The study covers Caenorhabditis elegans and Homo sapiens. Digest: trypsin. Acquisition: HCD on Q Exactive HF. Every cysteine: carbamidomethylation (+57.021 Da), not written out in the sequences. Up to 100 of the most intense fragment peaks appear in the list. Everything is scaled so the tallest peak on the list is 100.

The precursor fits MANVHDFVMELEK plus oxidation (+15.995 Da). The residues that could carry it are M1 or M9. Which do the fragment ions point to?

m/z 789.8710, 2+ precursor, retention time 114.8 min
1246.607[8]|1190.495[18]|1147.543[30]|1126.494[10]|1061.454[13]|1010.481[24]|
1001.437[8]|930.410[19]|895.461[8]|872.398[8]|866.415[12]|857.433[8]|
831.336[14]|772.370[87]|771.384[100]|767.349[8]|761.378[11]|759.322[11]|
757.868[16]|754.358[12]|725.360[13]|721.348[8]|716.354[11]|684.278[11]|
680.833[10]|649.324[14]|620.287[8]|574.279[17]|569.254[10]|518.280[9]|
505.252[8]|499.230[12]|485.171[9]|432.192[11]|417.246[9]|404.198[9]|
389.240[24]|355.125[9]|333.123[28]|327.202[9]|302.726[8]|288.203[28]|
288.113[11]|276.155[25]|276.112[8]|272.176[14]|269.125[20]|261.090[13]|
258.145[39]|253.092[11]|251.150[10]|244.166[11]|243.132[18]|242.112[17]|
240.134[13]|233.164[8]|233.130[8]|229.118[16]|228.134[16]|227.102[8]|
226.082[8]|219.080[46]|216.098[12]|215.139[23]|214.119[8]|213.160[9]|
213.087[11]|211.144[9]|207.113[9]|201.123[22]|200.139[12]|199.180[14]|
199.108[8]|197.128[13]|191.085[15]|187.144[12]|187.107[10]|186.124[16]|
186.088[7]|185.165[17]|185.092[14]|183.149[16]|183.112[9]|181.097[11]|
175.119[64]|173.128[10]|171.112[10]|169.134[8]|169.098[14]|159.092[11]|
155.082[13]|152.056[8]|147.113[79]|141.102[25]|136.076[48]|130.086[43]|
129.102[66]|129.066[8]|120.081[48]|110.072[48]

M1 carries the modification: M[Oxidation]ANVHDFVMELEK. On the basis of b2 at 219.080, b3 at 333.123 and y9 at 1147.543, the site that fits is M1, not M9.

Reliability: almost certain, 99%
Explained peaks: Imm-H (110.072), Imm-F (120.081), y1-H2O (129.102), y1-NH3 (130.086), y1 (147.113), b2-CH4SO (155.082), a2 (191.085), b2 (219.080), y2-H2O (258.145), b3-CH4SO (269.125), y2 (276.155), b3 (333.123), y3 (389.240), a4 (404.198), b4 (432.192), internal VHDF (499.230), b5-CH4SO (505.252), y4 (518.280), b5 (569.254), y9 2+ (574.279), y5 (649.324), y11 2+ (680.833), b6 (684.278), y12 2+ (716.354), parent-CH4SO 2+ (757.868), b7-CH4SO (767.349), b7 (831.336), b8-CH4SO (866.415), y7 (895.461), b8 (930.410), y8 (1010.481), b9 (1061.454), b10-CH4SO (1126.494), y9 (1147.543), b10 (1190.495), y10 (1246.607)